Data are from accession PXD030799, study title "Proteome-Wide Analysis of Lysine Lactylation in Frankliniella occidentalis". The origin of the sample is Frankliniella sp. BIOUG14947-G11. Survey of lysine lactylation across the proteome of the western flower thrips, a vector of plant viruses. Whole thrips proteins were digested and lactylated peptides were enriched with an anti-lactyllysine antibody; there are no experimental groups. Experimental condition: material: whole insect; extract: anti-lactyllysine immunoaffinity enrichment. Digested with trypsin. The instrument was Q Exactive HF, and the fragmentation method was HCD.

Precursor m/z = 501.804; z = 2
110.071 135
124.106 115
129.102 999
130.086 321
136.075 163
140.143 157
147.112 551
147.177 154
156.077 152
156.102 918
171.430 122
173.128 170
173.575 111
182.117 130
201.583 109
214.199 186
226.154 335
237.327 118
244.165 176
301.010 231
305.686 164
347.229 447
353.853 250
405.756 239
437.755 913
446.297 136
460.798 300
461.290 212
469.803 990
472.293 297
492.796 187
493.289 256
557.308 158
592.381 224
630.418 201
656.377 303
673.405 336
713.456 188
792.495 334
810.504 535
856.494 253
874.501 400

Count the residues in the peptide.
Peptide length = 8 residues.

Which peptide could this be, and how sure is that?
KPM[+15.9949]ALVK[+72.0211]K (prob. 0.90)

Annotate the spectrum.
y1-H2O+ 129.102
y1-NH3+ 130.086
y1+ 147.112
b2+ 226.154
y2+ 347.229
y7-CH4SO++ 405.756
y7++ 437.755
y3+ 446.297
prec-CH4SO++ 469.803
prec-H2O++ 492.796
prec-NH3++ 493.289
b5+ 557.308
b6-CH4SO+ 592.381
y5+ 630.418
b6+ 656.377
y6-CH4SO+ 713.456
b7-CH4SO+ 792.495
y7-CH4SO+ 810.504
b7+ 856.494
y7+ 874.501

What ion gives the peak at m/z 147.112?
m/z 147.112, ion y1+, the last residue (K), charge 1+.

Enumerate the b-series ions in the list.
b2, b5, b6 and b7.

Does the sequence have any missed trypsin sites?
It has none.

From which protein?
40S ribosomal protein S15 (LOC113216023, A0A6J1TDB4, Frankliniella occidentalis), residues 54 to 61; it is shared, with other genes numbering 1.